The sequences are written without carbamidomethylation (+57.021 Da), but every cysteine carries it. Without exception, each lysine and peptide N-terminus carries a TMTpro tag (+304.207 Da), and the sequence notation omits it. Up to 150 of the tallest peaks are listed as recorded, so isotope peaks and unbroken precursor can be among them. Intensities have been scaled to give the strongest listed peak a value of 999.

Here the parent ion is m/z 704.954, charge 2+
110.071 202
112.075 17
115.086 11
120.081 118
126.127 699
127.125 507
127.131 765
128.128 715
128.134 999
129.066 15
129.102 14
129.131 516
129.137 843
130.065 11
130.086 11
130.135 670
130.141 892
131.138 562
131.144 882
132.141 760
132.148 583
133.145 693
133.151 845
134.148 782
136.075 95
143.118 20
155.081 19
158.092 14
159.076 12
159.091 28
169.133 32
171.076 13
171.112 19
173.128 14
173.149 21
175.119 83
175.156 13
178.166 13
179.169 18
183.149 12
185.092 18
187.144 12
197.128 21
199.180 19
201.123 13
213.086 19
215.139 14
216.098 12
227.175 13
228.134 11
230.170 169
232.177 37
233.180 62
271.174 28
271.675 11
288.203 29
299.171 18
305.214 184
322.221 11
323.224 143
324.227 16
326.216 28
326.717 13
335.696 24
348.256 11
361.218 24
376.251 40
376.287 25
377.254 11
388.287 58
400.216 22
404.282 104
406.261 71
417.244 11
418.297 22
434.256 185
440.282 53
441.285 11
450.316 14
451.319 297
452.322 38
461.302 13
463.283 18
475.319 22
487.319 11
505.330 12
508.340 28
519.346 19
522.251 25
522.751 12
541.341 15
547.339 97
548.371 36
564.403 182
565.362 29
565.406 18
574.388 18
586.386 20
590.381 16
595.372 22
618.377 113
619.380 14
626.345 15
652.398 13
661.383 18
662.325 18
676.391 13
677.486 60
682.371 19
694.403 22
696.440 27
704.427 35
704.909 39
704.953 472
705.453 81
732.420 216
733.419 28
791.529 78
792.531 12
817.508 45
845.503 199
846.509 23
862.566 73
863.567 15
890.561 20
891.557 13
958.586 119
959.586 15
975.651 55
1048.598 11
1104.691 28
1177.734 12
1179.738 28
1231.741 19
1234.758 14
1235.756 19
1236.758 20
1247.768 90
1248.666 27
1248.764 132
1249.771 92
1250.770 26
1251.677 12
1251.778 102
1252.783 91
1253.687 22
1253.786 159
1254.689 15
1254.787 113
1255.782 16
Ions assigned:
mz,ion
451.319,y1
564.403,y2
677.486,y3
791.529,y4
862.566,y5
975.651,y6
434.256,b1
547.339,b2
618.377,b3
732.420,b4
845.503,b5
958.586,b6
406.261,a1
519.346,a2
590.381,a3
704.427,a4
817.508,a5
696.440,precursor-NH3^2
704.953,precursor^2
299.171,internal-LAN
305.214,tag ion
126.127,reporter ion
127.125,reporter ion
127.131,reporter ion
128.128,reporter ion
128.134,reporter ion
129.131,reporter ion
129.137,reporter ion
130.135,reporter ion
130.141,reporter ion
131.138,reporter ion
131.144,reporter ion
132.141,reporter ion
132.148,reporter ion
133.145,reporter ion
133.151,reporter ion
134.148,reporter ion
452.322,y1 13C
565.406,y2 13C
619.380,b3 13C
705.453,precursor^2 13C
733.419,b4 13C
792.531,y4 13C
846.509,b5 13C
863.567,y5 13C
959.586,b6 13C
Putative peptide: ELANILK
Certainty: confident, 98%
Formula: C52[13C]14H115N11[15N]4O17; Share of listed intensity explained: 81%; Precursor neutral mass: 1407.893 Da; Stretches of unproven order: none

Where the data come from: organism=Homo sapiens. Protease used: trypsin. Peptides were fragmented with HCD and the spectra were recorded on Orbitrap Exploris 480.